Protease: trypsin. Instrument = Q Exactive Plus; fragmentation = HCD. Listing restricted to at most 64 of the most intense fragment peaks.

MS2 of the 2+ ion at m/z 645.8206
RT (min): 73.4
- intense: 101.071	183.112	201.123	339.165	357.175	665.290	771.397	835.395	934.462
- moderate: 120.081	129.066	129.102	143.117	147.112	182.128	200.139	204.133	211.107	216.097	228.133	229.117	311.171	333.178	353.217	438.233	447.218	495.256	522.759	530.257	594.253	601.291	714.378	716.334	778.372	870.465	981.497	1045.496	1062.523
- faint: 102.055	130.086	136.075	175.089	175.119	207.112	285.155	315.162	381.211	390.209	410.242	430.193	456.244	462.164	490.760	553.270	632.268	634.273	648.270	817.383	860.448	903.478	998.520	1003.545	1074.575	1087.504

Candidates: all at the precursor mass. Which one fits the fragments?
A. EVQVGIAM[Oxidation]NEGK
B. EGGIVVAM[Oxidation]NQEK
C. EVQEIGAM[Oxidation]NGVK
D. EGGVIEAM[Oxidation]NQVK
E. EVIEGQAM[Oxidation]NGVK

The peptide is EVQVGIAM[Oxidation]NEGK (A). The b and y ions that match come to 14 for A, 6 for B, 5 for C, 3 for D and 3 for E.

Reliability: almost certain, 99%
Explained peaks: y1 (147.112) | y2 (204.133) | y3 (333.178) | y4 (447.218) | y5 (594.253) | y6 (665.290) | y7 (778.372) | y8 (835.395) | y9 (934.462) | y10 (1062.523) | b2 (229.117) | b3 (357.175) | b4 (456.244) | b10 (1087.504) | y1-H2O (129.102) | y1-NH3 (130.086) | y3-H2O (315.162) | y4-NH3 (430.193) | y5-CH4SO (530.257) | y6-CH4SO (601.291) | y6-NH3 (648.270) | y7-CH4SO (714.378) | y8-CH4SO (771.397) | y8-H2O (817.383) | y9-CH4SO (870.465) | y10-CH4SO (998.520) | y10-NH3 (1045.496) | y10-H2O++ (522.759) | b2-H2O (211.107) | b3-H2O (339.165) | b4-H2O (438.233) | b5-H2O (495.256) | a1 (102.055) | a2 (201.123) | internal-VQ-CO (200.139) | internal-VQ (228.133) | internal-QVG (285.155) | internal-AM[Oxidation]NE (462.164) | Q immonium (101.071)